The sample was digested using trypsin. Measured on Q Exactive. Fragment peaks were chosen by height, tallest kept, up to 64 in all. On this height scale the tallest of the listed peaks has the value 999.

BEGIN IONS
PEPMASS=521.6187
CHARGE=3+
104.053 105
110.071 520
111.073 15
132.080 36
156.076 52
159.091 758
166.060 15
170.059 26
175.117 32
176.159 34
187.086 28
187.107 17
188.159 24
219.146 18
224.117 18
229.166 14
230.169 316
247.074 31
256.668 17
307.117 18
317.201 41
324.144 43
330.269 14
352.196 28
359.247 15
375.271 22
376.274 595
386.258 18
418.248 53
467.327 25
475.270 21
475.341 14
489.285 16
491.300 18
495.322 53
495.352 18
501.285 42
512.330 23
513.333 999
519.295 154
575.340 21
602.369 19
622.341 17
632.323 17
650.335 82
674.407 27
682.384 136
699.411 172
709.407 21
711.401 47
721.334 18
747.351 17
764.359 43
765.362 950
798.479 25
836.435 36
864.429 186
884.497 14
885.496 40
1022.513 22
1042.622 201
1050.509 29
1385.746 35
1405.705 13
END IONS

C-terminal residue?
K = lysine.

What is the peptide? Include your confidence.
(+229.16)-STTMDVWHK(+229.16)
Estimated confidence: confident

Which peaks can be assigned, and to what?
immonium M: 104.053
immonium H: 110.071
immonium H iso1: 111.073
immonium W: 159.091
cleaved tag: 230.169
MD internal: 247.074
b1: 317.201
WH internal: 324.144
y1-NH3: 359.247
y1: 376.274
b2: 418.248
a3: 491.300
y2-H2O: 495.322
b3-H2O: 501.285
y2: 513.333
b3: 519.295
a4: 622.341
b4-H2O: 632.323
b4: 650.335
y3-NH3: 682.384
y3: 699.411
b5-H2O: 747.351
b5: 765.362
y4: 798.479
a6: 836.435
b6: 864.429
a7: 1022.513
b7: 1050.509